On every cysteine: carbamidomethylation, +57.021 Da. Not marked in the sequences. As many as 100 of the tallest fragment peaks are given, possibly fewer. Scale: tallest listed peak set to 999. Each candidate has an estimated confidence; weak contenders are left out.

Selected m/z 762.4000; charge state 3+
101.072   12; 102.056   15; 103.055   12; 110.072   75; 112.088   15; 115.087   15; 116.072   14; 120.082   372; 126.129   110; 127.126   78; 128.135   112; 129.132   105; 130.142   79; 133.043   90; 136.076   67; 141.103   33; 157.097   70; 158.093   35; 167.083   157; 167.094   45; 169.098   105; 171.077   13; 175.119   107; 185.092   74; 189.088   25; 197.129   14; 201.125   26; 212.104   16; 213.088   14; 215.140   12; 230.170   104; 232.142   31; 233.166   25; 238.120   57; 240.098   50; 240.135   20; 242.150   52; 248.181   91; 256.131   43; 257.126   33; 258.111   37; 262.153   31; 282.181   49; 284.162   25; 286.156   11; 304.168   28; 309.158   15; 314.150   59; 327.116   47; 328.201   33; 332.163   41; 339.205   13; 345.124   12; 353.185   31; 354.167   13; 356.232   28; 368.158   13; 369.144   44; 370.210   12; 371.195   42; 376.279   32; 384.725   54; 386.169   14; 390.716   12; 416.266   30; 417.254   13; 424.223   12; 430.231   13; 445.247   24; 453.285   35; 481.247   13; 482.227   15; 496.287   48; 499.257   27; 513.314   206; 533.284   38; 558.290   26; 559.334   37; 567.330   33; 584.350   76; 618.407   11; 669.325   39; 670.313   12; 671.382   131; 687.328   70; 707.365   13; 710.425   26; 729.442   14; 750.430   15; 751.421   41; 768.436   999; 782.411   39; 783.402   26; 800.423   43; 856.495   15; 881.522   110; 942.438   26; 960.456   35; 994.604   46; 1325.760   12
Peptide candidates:
1. TSLQQELCPSFLLPSAPALGR | 99%
Calculated monoisotopic mass: 2284.1886 Da | Precursor mass error: -4.5 ppm | Explained intensity: 73% | Bonds covered: 15 of 20 | Neutral mass: 2284.178 Da | Residues the ladder does not order: T1-S2, L3-Q4, P9-F11, A18-L19
Peaks accounted for: 175.119 y1 +R, 232.142 y2 +G, 416.266 y4 +AL, 513.314 y5 +P, 584.350 y6 +A, 671.382 y7 +S, 768.436 y8 +P, 384.725 y8 2+, 881.522 y9 +L, 994.604 y10 +L, 1325.760 y13 +PSF, 189.088 b2 +TS, 430.231 b4 +LQ, 558.290 b5 +Q, 687.328 b6 +E, 800.423 b7 +L, 960.456 b8 +C, 158.093 y1-NH3, 328.201 y3-NH3, 496.287 y5-NH3, 567.330 y6-NH3, 750.430 y8-H2O, 751.421 y8-NH3, 171.077 b2-H2O, 284.162 b3-H2O, 669.325 b6-H2O, 670.313 b6-NH3, 782.411 b7-H2O, 783.402 b7-NH3, 942.438 b8-H2O, 141.103 internal AP-CO, 157.097 internal PS-CO, 167.083 internal PS-H2O, 169.098 internal AP, 185.092 internal PS, 201.125 internal SL, 238.120 internal PSA-H2O, 240.098 internal QE-H2O, 240.135 internal APA, 242.150 internal LQ, 256.131 internal PSA, 257.126 internal QQ, 258.111 internal QE, 282.181 internal PAL, 314.150 internal PSF-H2O, 327.116 internal CPS-H2O, 332.163 internal PSF, 339.205 internal PALG, 345.124 internal CPS, 353.185 internal PSAP, 368.158 internal QQE-H2O, 370.210 internal LQQ, 371.195 internal QEL, 386.169 internal QQE, 424.223 internal PSAPA, 445.247 internal PSFL, 101.072 immonium Q, 102.056 immonium E, 112.088 immonium R-NH3, 120.082 immonium F, 133.043 immonium C(cam)

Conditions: Organism(s): Homo sapiens. Induced sputum cell-free supernatant, tryptic digest, TMT isobaric labelling of matched samples per set, LC-MS/MS on Q Exactive with fast and sensitive acquisition methods. Recorded for this sample: material: induced sputum supernatant. Fragmentation type: HCD.